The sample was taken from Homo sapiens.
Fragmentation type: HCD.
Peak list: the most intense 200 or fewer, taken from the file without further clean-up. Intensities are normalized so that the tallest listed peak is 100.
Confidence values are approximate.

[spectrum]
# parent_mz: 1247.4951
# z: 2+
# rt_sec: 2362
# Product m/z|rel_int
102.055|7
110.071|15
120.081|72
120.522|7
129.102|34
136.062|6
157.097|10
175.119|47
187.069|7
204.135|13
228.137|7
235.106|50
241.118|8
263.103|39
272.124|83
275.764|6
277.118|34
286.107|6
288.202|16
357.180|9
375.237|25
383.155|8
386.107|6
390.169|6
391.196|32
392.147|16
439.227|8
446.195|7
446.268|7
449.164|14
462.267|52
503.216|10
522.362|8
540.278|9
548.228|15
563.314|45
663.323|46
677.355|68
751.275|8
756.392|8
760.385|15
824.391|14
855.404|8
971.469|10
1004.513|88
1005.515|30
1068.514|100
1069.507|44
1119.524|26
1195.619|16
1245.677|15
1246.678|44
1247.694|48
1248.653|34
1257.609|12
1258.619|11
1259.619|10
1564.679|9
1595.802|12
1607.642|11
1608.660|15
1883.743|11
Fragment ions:
- 102.055: immonium E
- 120.081: immonium F
- 129.102: a2+
- 157.097: b2+
- 175.119: y1+
- 235.106: int DF-CO
- 263.103: int DF
- 272.124: b3+
- 277.118: int FE
- 288.202: y2+
- 375.237: y3+
- 392.147: int DFE
- 462.267: y4+
- 563.314: y5+
- 677.355: y6+
- 824.391: y7+
- 971.469: y8+
- 1004.513: y9-CH4SO+
- 1005.515: y9-CH4SO+ iso1
- 1068.514: y9+
Interpretation: GVDFESSEDDDDDPFM[Oxidation]NTSSLR (secure)
Elemental formula: C101H148N26O46S; Calculated mass: 2492.9762 Da; Mass error: -0.2 ppm; Explained intensity: 58%; From protein: Double-strand break repair protein MRE11 (MRE11, P49959); Organism: Homo sapiens